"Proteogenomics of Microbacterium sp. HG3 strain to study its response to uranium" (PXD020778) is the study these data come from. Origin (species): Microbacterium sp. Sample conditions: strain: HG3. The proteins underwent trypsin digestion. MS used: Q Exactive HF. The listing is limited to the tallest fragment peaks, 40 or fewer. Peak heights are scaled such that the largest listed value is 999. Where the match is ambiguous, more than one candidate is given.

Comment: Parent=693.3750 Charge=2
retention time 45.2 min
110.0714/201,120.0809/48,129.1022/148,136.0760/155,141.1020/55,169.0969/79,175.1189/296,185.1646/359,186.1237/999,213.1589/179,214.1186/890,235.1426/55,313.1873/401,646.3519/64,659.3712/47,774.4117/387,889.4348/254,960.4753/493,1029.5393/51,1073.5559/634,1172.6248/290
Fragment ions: 175.1189 y1 | 185.1646 internal VL-CO | 186.1237 a2 | 213.1589 internal VL | 214.1186 b2 | 313.1873 b3 | 646.3519 y6 | 774.4117 y8 | 889.4348 y9 | 960.4753 y10 | 1073.5559 y11 | 1172.6248 y12
Possible identities:
  NVVLADGATVGVDR: confident
Modified residues: none
Molecular formula: C58H100N18O21
Theoretical neutral mass: 1384.7310 Da
Share of listed intensity explained: 86%
Bond coverage: 7 of 13
Measured neutral mass: 1384.735 Da